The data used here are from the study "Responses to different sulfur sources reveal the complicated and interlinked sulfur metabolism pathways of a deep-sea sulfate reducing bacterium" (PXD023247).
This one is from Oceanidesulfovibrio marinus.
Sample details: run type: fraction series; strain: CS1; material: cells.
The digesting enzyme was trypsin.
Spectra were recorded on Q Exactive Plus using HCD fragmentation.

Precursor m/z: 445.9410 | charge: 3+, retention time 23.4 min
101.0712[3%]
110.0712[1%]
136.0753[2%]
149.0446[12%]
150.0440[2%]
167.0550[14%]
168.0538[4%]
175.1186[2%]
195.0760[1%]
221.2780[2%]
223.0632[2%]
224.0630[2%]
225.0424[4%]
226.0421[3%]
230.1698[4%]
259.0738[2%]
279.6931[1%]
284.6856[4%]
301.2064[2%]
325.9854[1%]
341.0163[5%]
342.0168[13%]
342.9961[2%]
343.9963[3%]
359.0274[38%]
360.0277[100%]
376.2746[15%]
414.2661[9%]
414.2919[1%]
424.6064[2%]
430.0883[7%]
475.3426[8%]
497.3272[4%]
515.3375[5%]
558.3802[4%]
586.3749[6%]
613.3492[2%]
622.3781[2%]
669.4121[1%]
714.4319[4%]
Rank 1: (+229.16)-AITAQM(+15.99)VK(+229.16)
Posterior probability: 99%
Modified residues: a TMT 6/10/11-plex tag on the N-terminus, oxidation on M6 and a TMT 6/10/11-plex tag on K8
Chemical formula: C53[13C]8H108N12[15N]2O16S
Monoisotopic mass: 1334.7998 Da
Bond coverage: 7 of 7
Source protein: Elongation factor Ts (tsf, A0A6P1ZKE4)
Position in protein: 2-9
Marked peaks: 376.2746 (y1+), 475.3426 (y2+), 622.3781 (y3+), 301.2064 (b1+), 414.2919 (b2+), 515.3375 (b3+), 586.3749 (b4+), 714.4319 (b5+), 497.3272 (b3-H2O+), 558.3802 (a4+), 424.6064 (p-CH4SO+++), 101.0712 (immonium Q), 230.1698 (intact tag)